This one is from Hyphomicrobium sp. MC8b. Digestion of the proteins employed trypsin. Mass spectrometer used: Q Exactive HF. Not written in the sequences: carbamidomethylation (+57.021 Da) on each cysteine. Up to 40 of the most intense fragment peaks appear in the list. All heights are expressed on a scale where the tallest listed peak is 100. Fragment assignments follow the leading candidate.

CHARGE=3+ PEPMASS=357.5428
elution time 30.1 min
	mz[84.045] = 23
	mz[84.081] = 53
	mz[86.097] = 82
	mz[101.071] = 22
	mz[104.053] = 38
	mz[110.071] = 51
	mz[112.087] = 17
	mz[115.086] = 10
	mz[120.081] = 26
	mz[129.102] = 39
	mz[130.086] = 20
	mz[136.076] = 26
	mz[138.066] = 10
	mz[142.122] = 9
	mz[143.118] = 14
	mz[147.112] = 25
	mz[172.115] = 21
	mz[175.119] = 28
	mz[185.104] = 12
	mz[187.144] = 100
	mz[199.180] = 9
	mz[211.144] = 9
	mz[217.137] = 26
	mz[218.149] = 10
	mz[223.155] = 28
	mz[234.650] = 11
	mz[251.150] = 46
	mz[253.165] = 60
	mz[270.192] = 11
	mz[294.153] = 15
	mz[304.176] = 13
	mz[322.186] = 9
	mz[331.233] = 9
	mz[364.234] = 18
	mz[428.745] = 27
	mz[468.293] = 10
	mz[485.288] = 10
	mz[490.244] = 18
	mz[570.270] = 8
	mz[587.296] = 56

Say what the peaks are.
{"175.12": "y1 +R", "490.24": "y4 +PMS", "587.30": "y5 +P", "294.15": "y5 2+", "428.75": "y7 2+ +IR", "485.29": "y8 2+ +L", "570.27": "y5-NH3", "187.14": "a2", "86.10": "imm. L/I", "104.05": "imm. M", "112.09": "imm. R-NH3"}

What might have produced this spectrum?
TLIRPPMSR
Assignment confidence: high

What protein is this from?
Helicase HerA-like C-terminal domain-containing protein (SAMN04488557_0730, A0A1I7MY10, Hyphomicrobium facile), residues 409 to 417; the same sequence is also encoded elsewhere (other genes: 1).

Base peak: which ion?
Peak at m/z 187.144, assigned a2: the first 2 residues (TL), charge 1+, minus CO.

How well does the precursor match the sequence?
A theoretical m/z of 357.5428 puts the error at -0.1 ppm.

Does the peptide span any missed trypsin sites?
No site was missed.